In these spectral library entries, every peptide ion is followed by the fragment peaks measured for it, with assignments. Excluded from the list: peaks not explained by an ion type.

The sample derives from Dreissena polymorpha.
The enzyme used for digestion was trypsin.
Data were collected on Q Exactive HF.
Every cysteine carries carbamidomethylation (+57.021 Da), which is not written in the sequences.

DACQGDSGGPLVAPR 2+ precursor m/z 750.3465
133.043[66] = imm(C(cam))
159.077[17] = a2
169.061[2] = b2-H2O
175.119[32] = y1
186.088[5] = internal QG
187.071[21] = b2
232.075[2] = internal AC
255.145[8] = y2-NH3
272.172[47] = y2
289.097[31] = internal CQ
301.114[2] = internal QGD
319.107[6] = a3
326.182[3] = y3-NH3
329.090[3] = b3-H2O
343.209[100] = y3
346.118[6] = internal CQG
347.101[32] = b3
442.277[13] = y4
461.146[10] = internal CQGD
555.364[2] = y5
568.297[7] = y12-H2O(2+)
652.414[20] = y6
709.432[23] = y7
766.457[35] = y8
853.489[60] = y9
968.519[27] = y10
1007.517[3] = y11-H2O
1025.537[86] = y11
1135.576[6] = y12-H2O
1136.571[18] = y12-NH3
1153.598[26] = y12
Confidence: 0.99

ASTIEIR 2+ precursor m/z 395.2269
60.045[11] = imm(S)
74.061[37] = imm(T)
84.045[41] = imm(E-H2O)
86.097[65] = imm(L/I)
131.081[43] = a2
141.066[4] = b2-H2O
158.092[15] = y1-NH3
159.076[25] = b2
161.092[4] = internal ST-CO
171.076[3] = internal ST-H2O
175.119[50] = y1
187.144[48] = internal TI-CO
189.087[3] = internal ST
197.128[21] = internal TI-H2O
215.140[14] = internal TI
242.114[13] = b3-H2O
243.135[7] = internal IE
265.668[13] = y4(2+)
271.176[15] = y2-NH3
288.203[95] = y2
350.705[3] = y6-H2O(2+)
399.230[13] = y3-H2O
417.245[100] = y3
530.330[64] = y4
631.375[33] = y5
718.404[9] = y6
Confidence: 0.99

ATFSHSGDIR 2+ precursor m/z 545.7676
86.097[20] = imm(L/I)
110.072[57] = imm(H)
120.081[35] = imm(F)
145.097[11] = a2
155.082[3] = b2-H2O
173.092[13] = b2
175.119[20] = y1
197.104[3] = internal SH-CO
225.099[10] = internal SH
271.176[4] = y2-NH3
288.203[100] = y2
302.150[7] = b3-H2O
333.668[3] = y6-H2O(2+)
342.675[11] = y6(2+)
386.190[9] = y7(2+)
397.147[8] = internal HSGD
459.723[4] = y8(2+)
460.244[4] = y4
510.249[3] = y9(2+)
684.344[15] = y6
771.372[17] = y7
803.326[4] = b8
918.445[9] = y8
Confidence: 0.99

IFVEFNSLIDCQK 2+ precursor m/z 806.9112
120.081[100] = imm(F)
129.102[28] = y1-H2O
130.086[8] = y1-NH3
133.043[12] = imm(C(cam))
147.113[14] = y1
183.113[6] = internal SL-H2O
201.123[9] = internal SL
219.148[8] = internal FV-CO
229.117[10] = internal VE
233.165[41] = a2
247.143[3] = internal FV
249.124[3] = internal EF-CO
258.145[3] = y2-NH3
261.159[43] = b2
262.120[2] = internal FN
275.171[3] = y2
277.118[3] = internal EF
360.227[5] = b3
376.186[3] = internal FVE
435.200[16] = y3
550.227[23] = y4
663.312[15] = y5
776.393[9] = y6
863.428[11] = y7
977.473[13] = y8
1107.511[3] = y9-NH3
1124.535[17] = y9
1253.574[11] = y10
1352.647[7] = y11
Confidence: 0.90

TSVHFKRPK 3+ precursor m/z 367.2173
84.081[35] = imm(K-NH3)
110.072[100] = imm(H)
112.087[6] = imm(R-NH3)
120.081[7] = imm(F)
129.102[36] = y1-H2O
130.087[4] = y1-NH3
147.113[6] = y1
161.092[17] = a2
237.135[16] = internal VH
257.140[14] = internal HF-CO
285.135[12] = internal HF
306.156[14] = internal SVH-H2O
324.166[7] = internal SVH
398.235[7] = y6-NH3(2+)
400.268[14] = y3
406.748[52] = y6(2+)
432.271[5] = internal FKR
456.283[7] = y7(2+)
499.799[16] = y8(2+)
528.363[26] = y4
658.407[6] = y5-NH3
675.429[59] = y5
812.484[13] = y6
Confidence: 0.99

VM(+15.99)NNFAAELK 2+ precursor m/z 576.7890
84.045[17] = imm(E-H2O)
84.081[68] = imm(K-NH3)
86.097[100] = imm(L/I)
102.055[14] = imm(E)
120.081[45] = imm(F)
129.102[89] = y1-H2O
130.086[21] = y1-NH3
147.112[45] = y1
183.112[19] = b2-CH4SO
247.110[26] = b2
260.196[31] = y2
343.143[8] = b3-H2O
376.162[8] = internal NNF
389.238[7] = y3
447.197[5] = internal NNFA
460.274[22] = y4
531.312[20] = y5
678.376[15] = y6
792.424[6] = y7
906.461[31] = y8
Confidence: 0.99